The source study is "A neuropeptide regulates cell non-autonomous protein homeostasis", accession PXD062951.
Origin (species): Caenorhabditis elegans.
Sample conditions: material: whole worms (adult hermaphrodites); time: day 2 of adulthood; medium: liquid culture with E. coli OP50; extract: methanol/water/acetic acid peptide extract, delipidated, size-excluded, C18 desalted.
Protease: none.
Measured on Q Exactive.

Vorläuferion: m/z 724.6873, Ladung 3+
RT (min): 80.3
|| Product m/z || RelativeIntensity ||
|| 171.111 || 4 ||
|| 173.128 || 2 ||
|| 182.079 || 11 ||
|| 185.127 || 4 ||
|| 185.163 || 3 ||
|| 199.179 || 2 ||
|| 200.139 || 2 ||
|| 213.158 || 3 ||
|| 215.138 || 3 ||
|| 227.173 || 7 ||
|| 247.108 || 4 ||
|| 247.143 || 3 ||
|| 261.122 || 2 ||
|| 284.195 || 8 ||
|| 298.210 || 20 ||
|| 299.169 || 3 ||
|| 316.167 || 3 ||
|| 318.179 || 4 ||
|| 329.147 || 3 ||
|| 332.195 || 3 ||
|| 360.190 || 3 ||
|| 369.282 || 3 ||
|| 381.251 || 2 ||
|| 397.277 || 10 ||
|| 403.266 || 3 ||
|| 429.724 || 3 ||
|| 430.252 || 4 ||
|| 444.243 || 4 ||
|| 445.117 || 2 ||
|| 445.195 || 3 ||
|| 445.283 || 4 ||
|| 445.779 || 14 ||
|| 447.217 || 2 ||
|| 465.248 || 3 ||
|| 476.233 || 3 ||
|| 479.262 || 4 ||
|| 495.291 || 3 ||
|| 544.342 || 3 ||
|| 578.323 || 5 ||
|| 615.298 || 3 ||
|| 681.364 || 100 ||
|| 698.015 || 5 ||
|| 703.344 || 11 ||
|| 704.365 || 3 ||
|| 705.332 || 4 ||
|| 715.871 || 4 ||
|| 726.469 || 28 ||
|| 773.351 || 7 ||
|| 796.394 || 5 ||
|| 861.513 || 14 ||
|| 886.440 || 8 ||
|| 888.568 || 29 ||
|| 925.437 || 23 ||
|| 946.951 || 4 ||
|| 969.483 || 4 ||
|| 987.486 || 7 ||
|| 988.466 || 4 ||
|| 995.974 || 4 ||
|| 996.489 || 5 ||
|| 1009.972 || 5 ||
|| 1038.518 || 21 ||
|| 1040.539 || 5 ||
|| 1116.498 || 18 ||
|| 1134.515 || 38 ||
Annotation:
y5: 681.364
b10: 1134.515
y7: 925.437
y8: 1038.518
b10-H2O: 1116.498
parent-CH4SO+++: 703.344
y1: 182.079
b8: 886.440
b7: 773.351
b9: 987.486
y6: 796.394
b17++: 995.974
b9-H2O: 969.483
int FV: 247.143
int LT: 215.138
b11-H2O++: 615.298
int M(+15.99)I: 261.122
Sequence: GPFERADLTM(+15.99)IEDPRFVY
ID confidence: 90%
Mods: oxidation on M10; Calculated mass: 2171.0357 Da; Precursor mass error: +2.0 ppm; Share of listed intensity explained: 51%; From protein: Neuropeptide-Like Protein (nssp-17, Q8MPP7); Position in protein: 22-39; Protein's organism: Caenorhabditis elegans; Precursor neutral mass: 2171.040 Da